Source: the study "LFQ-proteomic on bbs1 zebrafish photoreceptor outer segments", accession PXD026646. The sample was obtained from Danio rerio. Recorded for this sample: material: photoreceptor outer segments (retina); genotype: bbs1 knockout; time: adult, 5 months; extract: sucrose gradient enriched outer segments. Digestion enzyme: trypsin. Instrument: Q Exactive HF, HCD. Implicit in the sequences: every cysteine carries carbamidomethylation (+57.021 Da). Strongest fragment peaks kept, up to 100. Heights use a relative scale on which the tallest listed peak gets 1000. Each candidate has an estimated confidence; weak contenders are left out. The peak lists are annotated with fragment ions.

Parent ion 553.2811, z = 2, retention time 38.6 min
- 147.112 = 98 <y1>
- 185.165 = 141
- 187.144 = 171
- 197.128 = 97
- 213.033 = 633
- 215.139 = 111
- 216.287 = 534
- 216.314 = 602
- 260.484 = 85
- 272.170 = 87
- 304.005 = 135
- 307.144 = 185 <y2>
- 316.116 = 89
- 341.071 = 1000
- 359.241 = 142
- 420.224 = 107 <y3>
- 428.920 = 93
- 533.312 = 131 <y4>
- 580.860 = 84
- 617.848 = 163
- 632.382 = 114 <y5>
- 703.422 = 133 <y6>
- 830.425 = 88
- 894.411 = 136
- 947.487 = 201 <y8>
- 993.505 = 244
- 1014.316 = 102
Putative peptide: ASDEAVILCK (99%)
Theoretical neutral mass: 1104.5485 Da
Error: -0.8 ppm
Matched intensity: 17%
Protein: 26S proteasome non-ATPase regulatory subunit 13 (psmd13, Q7ZU69)
Position in protein: 108-117